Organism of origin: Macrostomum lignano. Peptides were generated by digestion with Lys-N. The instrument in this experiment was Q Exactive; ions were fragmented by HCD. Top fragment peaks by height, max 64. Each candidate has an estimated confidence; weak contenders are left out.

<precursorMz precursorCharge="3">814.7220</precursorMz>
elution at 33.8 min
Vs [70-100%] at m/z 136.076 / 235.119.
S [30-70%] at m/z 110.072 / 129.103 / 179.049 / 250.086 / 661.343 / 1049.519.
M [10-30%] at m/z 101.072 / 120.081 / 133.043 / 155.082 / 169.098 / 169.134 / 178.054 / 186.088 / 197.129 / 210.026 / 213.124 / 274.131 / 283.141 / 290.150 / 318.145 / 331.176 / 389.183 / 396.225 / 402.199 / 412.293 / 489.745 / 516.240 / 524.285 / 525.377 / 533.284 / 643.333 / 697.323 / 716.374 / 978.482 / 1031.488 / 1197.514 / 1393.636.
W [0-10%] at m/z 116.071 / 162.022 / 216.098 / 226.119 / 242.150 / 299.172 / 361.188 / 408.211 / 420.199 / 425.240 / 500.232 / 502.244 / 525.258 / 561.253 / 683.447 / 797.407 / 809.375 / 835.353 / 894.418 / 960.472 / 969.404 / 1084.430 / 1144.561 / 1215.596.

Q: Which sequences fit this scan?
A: HPGQIQPGYAPVLDC(cam)HTAHIAC(cam)
Posterior probability: 99%

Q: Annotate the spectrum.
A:
235.119	b2
136.076	imm. Y
110.072	imm. H
179.049	y1
661.343	b6
250.086	y2
1049.519	b10
169.134	int. PV-28
283.141	int. PGQ
197.129	int. PV
155.082	int. PG
318.145	int. PGY
186.088	int. GQ
643.333	b6-18
389.183	int. PGYA
1393.636	y12
978.482	b9
274.131	b3-18
101.072	imm. Q
524.285	int. PGQIQ
697.323	y12^2
133.043	imm. C(cam)
489.745	b9^2
533.284	b5
331.176	b6^2
396.225	int. PGQI
1197.514	y10
169.098	int. AP
425.240	int. PVLD
1084.430	y9
960.472	b9-18
500.232	y4
797.407	b8-18
420.199	b4
525.258	b10^2
242.150	int. QI
299.172	int. GQI
969.404	y8
226.119	int. QP
809.375	y7
408.211	b8^2

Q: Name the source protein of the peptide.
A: Elongation factor 1-alpha (A0A1I8GGZ6), residues 356 to 377; the same sequence is also encoded elsewhere (other genes: 5).

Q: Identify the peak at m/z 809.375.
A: That peak, m/z 809.375, is y7: the last 7 residues (HTAHIAC), charge 1+.

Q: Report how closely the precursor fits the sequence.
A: The expected m/z is 814.7196, making the error +3.0 ppm.

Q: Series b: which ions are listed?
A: b2, b4, b5, b6, b8, b9 and b10.